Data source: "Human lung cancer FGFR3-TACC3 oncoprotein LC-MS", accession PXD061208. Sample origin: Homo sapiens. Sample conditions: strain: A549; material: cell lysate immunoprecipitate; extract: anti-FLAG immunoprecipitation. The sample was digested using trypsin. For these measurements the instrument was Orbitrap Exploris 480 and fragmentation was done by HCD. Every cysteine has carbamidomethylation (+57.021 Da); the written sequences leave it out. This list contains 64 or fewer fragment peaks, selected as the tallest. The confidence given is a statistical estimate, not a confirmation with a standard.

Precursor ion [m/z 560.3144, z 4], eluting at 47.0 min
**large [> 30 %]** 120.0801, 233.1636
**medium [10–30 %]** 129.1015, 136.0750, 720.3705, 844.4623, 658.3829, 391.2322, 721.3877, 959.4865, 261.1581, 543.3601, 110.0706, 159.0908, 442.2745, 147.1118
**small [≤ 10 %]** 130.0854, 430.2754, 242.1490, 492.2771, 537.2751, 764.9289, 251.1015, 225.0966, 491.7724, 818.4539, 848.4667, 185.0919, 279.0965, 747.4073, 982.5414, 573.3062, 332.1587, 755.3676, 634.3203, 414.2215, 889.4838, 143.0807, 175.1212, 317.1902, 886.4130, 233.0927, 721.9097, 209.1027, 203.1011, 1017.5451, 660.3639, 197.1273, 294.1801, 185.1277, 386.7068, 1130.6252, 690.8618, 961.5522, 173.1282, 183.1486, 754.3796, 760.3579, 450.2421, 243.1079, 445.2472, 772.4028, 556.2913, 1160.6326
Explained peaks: 147.1118 = y(1), 294.1801 = y(2), 391.2322 = y(3), 492.2771 = y(4), 720.3705 = y(6), 848.4667 = y(7), 961.5522 = y(8), 1160.6326 = y(10), 764.9289 = y(14)^2, 261.1581 = b(2), 129.1015 = y(1)-H2O, 130.0854 = y(1)-NH3, 233.1636 = a(2), 143.0807 = int. AA, 185.0919 = int. SP, 185.1277 = int. LA, 209.1027 = int. AH, 225.0966 = int. HS, 233.0927 = int. MT, 242.1490 = int. QL, 110.0706 = immonium H, 120.0801 = immonium F
Top hit: FLAAVAHSPLAAQLKPMTPFK
Certainty: near certain
Modifications: none
Chemical formula: C106H168N26O25S
Calculated mass: 2237.2395 Da
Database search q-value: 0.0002
From protein: Helicase MOV-10 (MOV10, Q9HCE1)
Protein positions: 237-257
Residues the ladder does not order: F1-L2, A3-H7, S8-A11, A12-Q13, P16-M17